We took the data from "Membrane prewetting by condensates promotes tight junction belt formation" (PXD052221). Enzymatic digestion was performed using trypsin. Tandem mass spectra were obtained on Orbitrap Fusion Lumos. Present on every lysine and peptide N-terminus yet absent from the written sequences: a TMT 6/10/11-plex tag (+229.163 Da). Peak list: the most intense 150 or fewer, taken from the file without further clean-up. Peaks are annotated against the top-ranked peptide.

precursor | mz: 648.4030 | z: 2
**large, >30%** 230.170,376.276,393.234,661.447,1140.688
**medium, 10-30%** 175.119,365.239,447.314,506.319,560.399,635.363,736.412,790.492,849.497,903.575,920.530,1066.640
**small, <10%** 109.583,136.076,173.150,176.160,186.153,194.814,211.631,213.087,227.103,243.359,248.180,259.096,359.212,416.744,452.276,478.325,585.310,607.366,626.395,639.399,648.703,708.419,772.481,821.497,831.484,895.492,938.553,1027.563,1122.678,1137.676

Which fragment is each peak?
376.276 -> y1+ +K, 447.314 -> y2+ +A, 560.399 -> y3+ +L, 661.447 -> y4+ +T, 790.492 -> y5+ +E, 903.575 -> y6+ +I, 393.234 -> b1+ +Y, 506.319 -> b2+ +I, 635.363 -> b3+ +E, 736.412 -> b4+ +T, 849.497 -> b5+ +L, 920.530 -> b6+ +A, 772.481 -> y5-H2O+, 831.484 -> b5-H2O+, 365.239 -> a1+, 478.325 -> a2+, 607.366 -> a3+, 708.419 -> a4+, 821.497 -> a5+, 639.399 -> precursor-H2O++, 136.076 -> imm(Y), 230.170 -> tag ion

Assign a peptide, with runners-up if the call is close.
#1 YIETLAK | 99%